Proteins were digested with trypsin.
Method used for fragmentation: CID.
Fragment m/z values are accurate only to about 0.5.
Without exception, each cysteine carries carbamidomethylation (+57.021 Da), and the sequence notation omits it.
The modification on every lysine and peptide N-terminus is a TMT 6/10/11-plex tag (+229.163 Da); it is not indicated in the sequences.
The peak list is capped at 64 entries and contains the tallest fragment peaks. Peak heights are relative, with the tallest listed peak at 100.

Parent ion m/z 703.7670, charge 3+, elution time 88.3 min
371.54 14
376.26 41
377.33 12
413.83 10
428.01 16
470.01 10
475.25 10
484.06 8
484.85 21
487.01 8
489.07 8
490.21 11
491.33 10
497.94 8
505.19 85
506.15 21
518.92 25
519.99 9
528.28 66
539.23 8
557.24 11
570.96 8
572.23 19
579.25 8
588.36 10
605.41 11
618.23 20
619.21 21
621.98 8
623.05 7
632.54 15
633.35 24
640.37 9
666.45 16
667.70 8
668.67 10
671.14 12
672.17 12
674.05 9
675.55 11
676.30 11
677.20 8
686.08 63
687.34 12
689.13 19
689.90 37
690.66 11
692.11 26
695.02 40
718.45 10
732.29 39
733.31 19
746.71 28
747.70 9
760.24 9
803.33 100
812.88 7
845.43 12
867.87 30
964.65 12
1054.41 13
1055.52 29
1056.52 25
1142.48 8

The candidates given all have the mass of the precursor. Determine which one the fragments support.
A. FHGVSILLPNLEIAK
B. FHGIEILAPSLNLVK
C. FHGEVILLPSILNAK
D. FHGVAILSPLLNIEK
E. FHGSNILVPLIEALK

D, which is FHGVAILSPLLNIEK.

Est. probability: 0.99
Peak assignments: y1 = 376.26, y1 M+1 = 377.33, b7-H2O 2+ = 475.25, b7 2+ = 484.06, y2 = 505.19, y2 M+1 = 506.15, y7 2+ = 528.28, y3 = 618.23, b11 2+ = 689.90, y4 = 732.29, y4 M+1 = 733.31, b13 2+ = 803.33, y5 = 845.43, b14 2+ = 867.87, b8 = 1054.41, y7 = 1055.52, y8 = 1142.48